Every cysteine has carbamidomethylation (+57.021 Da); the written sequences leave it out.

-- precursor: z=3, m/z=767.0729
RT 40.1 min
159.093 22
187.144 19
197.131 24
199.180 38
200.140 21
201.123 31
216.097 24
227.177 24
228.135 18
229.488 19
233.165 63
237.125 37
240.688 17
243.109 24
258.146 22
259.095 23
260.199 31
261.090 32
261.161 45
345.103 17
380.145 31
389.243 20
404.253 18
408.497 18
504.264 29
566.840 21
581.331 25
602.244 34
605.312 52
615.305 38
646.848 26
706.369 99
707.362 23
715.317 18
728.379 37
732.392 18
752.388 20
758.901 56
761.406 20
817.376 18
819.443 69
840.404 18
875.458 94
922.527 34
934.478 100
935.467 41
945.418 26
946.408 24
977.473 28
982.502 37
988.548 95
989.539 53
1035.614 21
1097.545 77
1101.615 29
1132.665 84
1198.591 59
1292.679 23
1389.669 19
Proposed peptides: {"LFLKEEDILTYDLTTDLEK": 0.99}
Calculated monoisotopic mass: 2298.1883 Da
Backbone bonds with an ion: 11 of 18
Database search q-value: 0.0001
Order not shown by the fragments: L1-F2, L3-D7, L17-K19
Matched peaks:
| m/z | ion |
|---|---|
| 389.243 | y3 |
| 504.264 | y4 |
| 605.312 | y5 |
| 706.369 | y6 |
| 819.443 | y7 |
| 934.478 | y8 |
| 1097.545 | y9 |
| 1198.591 | y10 |
| 261.161 | b2 |
| 875.458 | b7 |
| 988.548 | b8 |
| 1101.615 | b9 |
| 258.146 | y2-18 |
| 233.165 | a2 |
| 761.406 | p-17^3+ |
| 199.180 | int IL-28 |
| 227.177 | int IL |
| 259.095 | int EE |
| 380.145 | int TYD |

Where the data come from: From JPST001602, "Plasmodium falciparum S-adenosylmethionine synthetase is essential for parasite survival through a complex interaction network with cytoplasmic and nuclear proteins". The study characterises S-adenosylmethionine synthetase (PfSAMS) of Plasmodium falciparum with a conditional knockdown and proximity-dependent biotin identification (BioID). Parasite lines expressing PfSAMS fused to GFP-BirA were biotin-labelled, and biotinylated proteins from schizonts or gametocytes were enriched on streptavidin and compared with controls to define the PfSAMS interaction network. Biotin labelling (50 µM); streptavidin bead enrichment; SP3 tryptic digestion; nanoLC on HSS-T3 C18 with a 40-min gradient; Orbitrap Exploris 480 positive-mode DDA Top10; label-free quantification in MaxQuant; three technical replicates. The sample: organism: Plasmodium falciparum; strain: NF54; extract: streptavidin pull-down of biotinylated proteins; method: nanoLC-MS/MS Orbitrap Exploris 480 DDA positive mode. enzyme=trypsin. Fragmentation was done with HCD.